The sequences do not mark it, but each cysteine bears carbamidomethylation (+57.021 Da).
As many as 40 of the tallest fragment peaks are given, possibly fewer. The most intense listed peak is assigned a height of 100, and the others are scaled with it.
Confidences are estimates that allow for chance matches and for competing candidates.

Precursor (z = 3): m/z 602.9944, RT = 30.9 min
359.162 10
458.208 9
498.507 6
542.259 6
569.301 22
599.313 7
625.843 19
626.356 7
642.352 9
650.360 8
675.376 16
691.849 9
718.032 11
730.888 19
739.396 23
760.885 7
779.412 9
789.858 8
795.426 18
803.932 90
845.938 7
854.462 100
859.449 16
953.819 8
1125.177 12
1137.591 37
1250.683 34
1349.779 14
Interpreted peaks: y5 = 650.36, y6 +E = 779.41, y9 +TEK = 1137.59, y9²⁺ = 569.30, y10 +L = 1250.68, y10²⁺ = 625.84, y11²⁺ +V = 675.38, y12²⁺ +Q = 739.40, y13²⁺ +E = 803.93, y14²⁺ +T = 854.46, y12-NH3²⁺ = 730.89, y13-NH3²⁺ = 795.43, y14-NH3²⁺ = 845.94
Top candidate: VTEQVLTEKEEAFRK, probability 0.99
Modifications: none | Calculated monoisotopic mass: 1805.9523 Da | Explained intensity: 74% | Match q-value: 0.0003 | Precursor neutral mass: 1805.961 Da

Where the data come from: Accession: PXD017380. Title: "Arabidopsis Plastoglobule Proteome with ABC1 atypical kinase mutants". Sample organism: Arabidopsis thaliana. The sample: strain: Col-0; time: 2.5 weeks growth; medium: soil, 16 hour photoperiod. The digest was prepared with trypsin. The peptides were measured on Q Exactive.